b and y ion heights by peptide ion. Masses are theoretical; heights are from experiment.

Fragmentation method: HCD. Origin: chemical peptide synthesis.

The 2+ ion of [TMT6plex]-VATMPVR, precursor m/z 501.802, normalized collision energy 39
```text
m/z: 632.364 | rel: 100 | annotation: b4
m/z: 175.119 | rel: 97 | annotation: y1
m/z: 501.323 | rel: 77 | annotation: b3
m/z: 674.365 | rel: 38 | annotation: y6
m/z: 329.239 | rel: 28 | annotation: b1
m/z: 400.276 | rel: 21 | annotation: b2
m/z: 828.485 | rel: 18 | annotation: b6
m/z: 371.240 | rel: 15 | annotation: y3
m/z: 603.328 | rel: 11 | annotation: y5
m/z: 729.417 | rel: 9 | annotation: b5
```

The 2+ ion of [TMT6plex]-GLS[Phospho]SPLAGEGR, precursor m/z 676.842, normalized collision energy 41
```text
m/z: 232.140 | rel: 100 | annotation: y2
m/z: 287.192 | rel: 63 | annotation: b1
m/z: 175.119 | rel: 45 | annotation: y1
m/z: 400.276 | rel: 37 | annotation: b2
m/z: 699.378 | rel: 32 | annotation: y7
m/z: 786.410 | rel: 25 | annotation: y8
m/z: 418.204 | rel: 18 | annotation: y4
m/z: 489.242 | rel: 17 | annotation: y5
m/z: 602.326 | rel: 6 | annotation: y6
m/z: 864.443 | rel: 6 | annotation: b6
m/z: 361.183 | rel: 5 | annotation: y3
m/z: 654.306 | rel: 4 | annotation: b4
m/z: 751.359 | rel: 3 | annotation: b5
```

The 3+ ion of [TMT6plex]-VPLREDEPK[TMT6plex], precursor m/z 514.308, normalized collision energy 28
```text
m/z: 470.277 | rel: 100 | annotation: b6^2
m/z: 473.328 | rel: 31 | annotation: y2
m/z: 534.798 | rel: 31 | annotation: b7^2
m/z: 329.239 | rel: 17 | annotation: b1
m/z: 606.843 | rel: 15 | annotation: y8^2
m/z: 602.371 | rel: 13 | annotation: y3
m/z: 237.168 | rel: 9 | annotation: y2^2
m/z: 348.242 | rel: 8 | annotation: b4^2
m/z: 376.276 | rel: 4 | annotation: y1
m/z: 412.763 | rel: 3 | annotation: b5^2
m/z: 539.375 | rel: 3 | annotation: b3
m/z: 717.398 | rel: 1 | annotation: y4
m/z: 846.441 | rel: 1 | annotation: y5
```

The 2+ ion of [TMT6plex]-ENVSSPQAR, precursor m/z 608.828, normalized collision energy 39
```text
m/z: 746.388 | rel: 100 | annotation: b5
m/z: 175.119 | rel: 98 | annotation: y1
m/z: 858.443 | rel: 61 | annotation: y8
m/z: 659.356 | rel: 52 | annotation: b4
m/z: 359.213 | rel: 50 | annotation: b1
m/z: 645.331 | rel: 36 | annotation: y6
m/z: 473.256 | rel: 32 | annotation: b2
m/z: 572.324 | rel: 30 | annotation: b3
m/z: 744.400 | rel: 28 | annotation: y7
m/z: 971.500 | rel: 22 | annotation: b7
m/z: 471.267 | rel: 20 | annotation: y4
m/z: 1042.537 | rel: 19 | annotation: b8
m/z: 558.299 | rel: 16 | annotation: y5
```

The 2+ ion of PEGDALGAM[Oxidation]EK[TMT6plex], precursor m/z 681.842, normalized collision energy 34
```text
m/z: 780.412 | rel: 100 | annotation: y5
m/z: 399.151 | rel: 78 | annotation: b4
m/z: 227.103 | rel: 45 | annotation: b2
m/z: 470.188 | rel: 45 | annotation: b5
m/z: 376.276 | rel: 36 | annotation: y1
m/z: 284.124 | rel: 34 | annotation: b3
m/z: 505.318 | rel: 32 | annotation: y2
m/z: 893.496 | rel: 26 | annotation: y6
m/z: 583.272 | rel: 24 | annotation: b6
m/z: 652.354 | rel: 24 | annotation: y3
m/z: 723.391 | rel: 23 | annotation: y4
m/z: 1136.582 | rel: 12 | annotation: y9
m/z: 964.534 | rel: 9 | annotation: y7
m/z: 640.294 | rel: 5 | annotation: b7
m/z: 711.331 | rel: 5 | annotation: b8
m/z: 447.252 | rel: 3 | annotation: y6^2
```

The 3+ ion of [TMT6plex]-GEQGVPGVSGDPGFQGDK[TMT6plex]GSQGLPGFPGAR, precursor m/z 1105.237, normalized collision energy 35
```text
m/z: 1051.553 | rel: 100 | annotation: y19^2
m/z: 700.383 | rel: 45 | annotation: b5
m/z: 1212.606 | rel: 40 | annotation: b11
m/z: 750.928 | rel: 29 | annotation: y13^2
m/z: 701.373 | rel: 28 | annotation: y7
m/z: 1307.664 | rel: 22 | annotation: y25^2
m/z: 601.314 | rel: 20 | annotation: b4
m/z: 400.230 | rel: 11 | annotation: y4
m/z: 416.234 | rel: 6 | annotation: b2
m/z: 544.293 | rel: 6 | annotation: b3
m/z: 953.525 | rel: 6 | annotation: b8
m/z: 1307.169 | rel: 6 | annotation: b23^2
m/z: 175.119 | rel: 5 | annotation: y1
m/z: 871.478 | rel: 5 | annotation: y9
m/z: 1143.591 | rel: 5 | annotation: y12
m/z: 836.952 | rel: 4 | annotation: y15^2
m/z: 854.457 | rel: 4 | annotation: b7
m/z: 1500.848 | rel: 4 | annotation: y13
m/z: 900.981 | rel: 3 | annotation: y16^2
m/z: 974.516 | rel: 3 | annotation: y17^2
m/z: 1040.557 | rel: 3 | annotation: b9
m/z: 1086.569 | rel: 3 | annotation: y11
m/z: 1181.093 | rel: 3 | annotation: y22^2
m/z: 1250.627 | rel: 3 | annotation: b22^2
m/z: 287.192 | rel: 2 | annotation: b1
m/z: 604.320 | rel: 2 | annotation: y6
m/z: 814.457 | rel: 2 | annotation: y8
m/z: 999.537 | rel: 2 | annotation: y10
m/z: 1003.026 | rel: 2 | annotation: y18^2
m/z: 1137.577 | rel: 2 | annotation: y21^2
m/z: 1672.897 | rel: 2 | annotation: y15
m/z: 1813.855 | rel: 2 | annotation: b17
m/z: 547.299 | rel: 1 | annotation: y5
m/z: 797.435 | rel: 1 | annotation: b6
m/z: 808.441 | rel: 1 | annotation: y14^2
m/z: 1086.060 | rel: 1 | annotation: b18^2
m/z: 1097.579 | rel: 1 | annotation: b10
m/z: 1222.116 | rel: 1 | annotation: b21^2
m/z: 1259.138 | rel: 1 | annotation: y24^2
m/z: 1385.709 | rel: 1 | annotation: y27^2
m/z: 1457.740 | rel: 1 | annotation: b26^2
m/z: 1800.955 | rel: 1 | annotation: y16
```